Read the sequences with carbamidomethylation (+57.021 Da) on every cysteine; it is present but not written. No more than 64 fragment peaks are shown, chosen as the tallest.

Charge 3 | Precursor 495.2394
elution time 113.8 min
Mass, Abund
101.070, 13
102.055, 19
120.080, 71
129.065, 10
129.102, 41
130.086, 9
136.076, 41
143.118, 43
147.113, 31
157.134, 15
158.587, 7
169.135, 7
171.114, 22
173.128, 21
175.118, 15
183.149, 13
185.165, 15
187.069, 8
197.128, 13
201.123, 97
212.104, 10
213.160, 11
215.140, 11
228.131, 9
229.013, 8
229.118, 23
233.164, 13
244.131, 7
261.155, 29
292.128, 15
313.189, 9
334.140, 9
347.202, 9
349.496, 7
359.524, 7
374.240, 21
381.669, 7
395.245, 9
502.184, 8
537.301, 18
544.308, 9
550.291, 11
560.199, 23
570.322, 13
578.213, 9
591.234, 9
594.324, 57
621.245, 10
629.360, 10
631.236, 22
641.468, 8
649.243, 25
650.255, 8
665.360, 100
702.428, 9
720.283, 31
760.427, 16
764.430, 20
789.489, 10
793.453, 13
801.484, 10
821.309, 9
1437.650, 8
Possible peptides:
1. EDDFAAAVAGYLNK - 99%
PTMs: none
Molecular formula: C66H98N16O23
Precursor error: -1.8 ppm
Matched intensity: 58%
Backbone bonds with an ion: 9 of 13
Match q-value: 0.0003
Observed mass: 1482.696 Da
Order not shown by the fragments: E1-A5
Identified fragments: {"101.070": "internal-AG-CO", "102.055": "a1", "120.080": "imm(F)", "129.065": "internal-AG", "129.102": "y1-H2O", "130.086": "y1-NH3", "136.076": "imm(Y)", "143.118": "internal-AV-CO", "147.113": "y1", "171.114": "internal-AV", "244.131": "y2-NH3", "261.155": "y2", "292.128": "internal-AGY", "313.189": "internal-AAAV", "334.140": "internal-DFA", "374.240": "y3", "537.301": "y4", "560.199": "b5-H2O", "578.213": "b5", "594.324": "y5", "631.236": "b6-H2O", "649.243": "b6", "665.360": "y6", "720.283": "b7", "764.430": "y7"}

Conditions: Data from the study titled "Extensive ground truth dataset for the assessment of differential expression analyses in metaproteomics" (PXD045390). Protease: trypsin. Instrument = Orbitrap Exploris 480; fragmentation = HCD.